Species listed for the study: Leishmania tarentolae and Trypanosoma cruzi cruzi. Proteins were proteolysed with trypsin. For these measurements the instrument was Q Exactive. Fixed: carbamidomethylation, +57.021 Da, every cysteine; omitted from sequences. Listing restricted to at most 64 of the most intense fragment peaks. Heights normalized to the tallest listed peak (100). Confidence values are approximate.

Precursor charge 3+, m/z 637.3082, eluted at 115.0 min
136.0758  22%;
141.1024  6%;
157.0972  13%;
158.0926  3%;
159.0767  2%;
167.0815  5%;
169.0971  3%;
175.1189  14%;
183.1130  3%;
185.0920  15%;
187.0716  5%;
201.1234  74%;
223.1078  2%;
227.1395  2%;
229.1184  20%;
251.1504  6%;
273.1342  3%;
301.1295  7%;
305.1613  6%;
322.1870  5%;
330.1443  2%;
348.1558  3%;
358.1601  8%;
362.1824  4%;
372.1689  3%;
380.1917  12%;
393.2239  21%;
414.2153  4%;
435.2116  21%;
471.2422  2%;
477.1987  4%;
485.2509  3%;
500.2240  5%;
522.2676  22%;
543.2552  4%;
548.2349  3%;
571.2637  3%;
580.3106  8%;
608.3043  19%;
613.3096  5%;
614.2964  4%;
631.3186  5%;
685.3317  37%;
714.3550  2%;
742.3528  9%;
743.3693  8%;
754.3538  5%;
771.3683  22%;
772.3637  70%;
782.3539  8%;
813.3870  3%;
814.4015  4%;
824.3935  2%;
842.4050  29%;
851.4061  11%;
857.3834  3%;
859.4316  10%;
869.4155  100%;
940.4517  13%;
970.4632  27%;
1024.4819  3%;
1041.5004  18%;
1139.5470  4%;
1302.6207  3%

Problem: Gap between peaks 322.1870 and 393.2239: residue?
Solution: That is a gap of 71.0369, so it matches alanine (A) (residue mass 71.0371).

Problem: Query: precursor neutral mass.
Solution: Take the m/z, subtract 1.00728, multiply what remains by 3, and you get 1908.903 Da.

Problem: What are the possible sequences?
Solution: DLELHYAQAPSYEAFR (confidence 0.99)

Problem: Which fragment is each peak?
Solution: 869.42 is y7+; 201.12 is a2+; 772.36 is y6+; 685.33 is y5+; 842.41 is b7+; 970.46 is b8+; 771.37 is b6+; 522.27 is y4+; 136.08 is imm Y; 393.22 is y3+; 435.21 is y7++; 229.12 is b2+; 608.30 is b5+; 1041.50 is b9+; 185.09 is PS internal; 175.12 is y1+; 157.10 is PS-CO internal; 940.45 is y8+; 380.19 is ELH internal; 851.41 is y7-H2O+; 358.16 is b3+; 743.37 is a6+; 580.31 is a5+; 301.13 is HY internal; 305.16 is y2-NH3+; 141.10 is AP-CO internal; 251.15 is LH internal; 500.22 is HYAQ internal; 322.19 is y2+; 754.35 is y6-H2O+; 167.08 is PS-H2O internal; 543.26 is ELHY internal; 414.22 is LHY internal; 477.20 is PSYE internal; 1139.55 is y10+; 362.18 is ELH-H2O internal; 158.09 is y1-NH3+; 348.16 is PSY internal; 372.17 is HYA internal; 1302.62 is y11+; 1024.48 is b9-NH3+; 169.10 is AP internal; 273.13 is HY-CO internal; 485.25 is LHYA internal; 548.23 is PSYEA internal; 330.14 is PSY-H2O internal; 471.24 is b4+; 824.39 is b7-H2O+

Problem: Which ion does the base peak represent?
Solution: m/z 869.4155 represents y7+, namely the last 7 residues (PSYEAFR), charge 1+.

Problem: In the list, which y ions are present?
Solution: y1, y2, y3, y4, y5, y6, y7, y8, y10 and y11.

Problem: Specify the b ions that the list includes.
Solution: b2, b3, b4, b5, b6, b7, b8 and b9.

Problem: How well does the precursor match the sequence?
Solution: The error is +1.1 ppm relative to the theoretical m/z of 637.3075.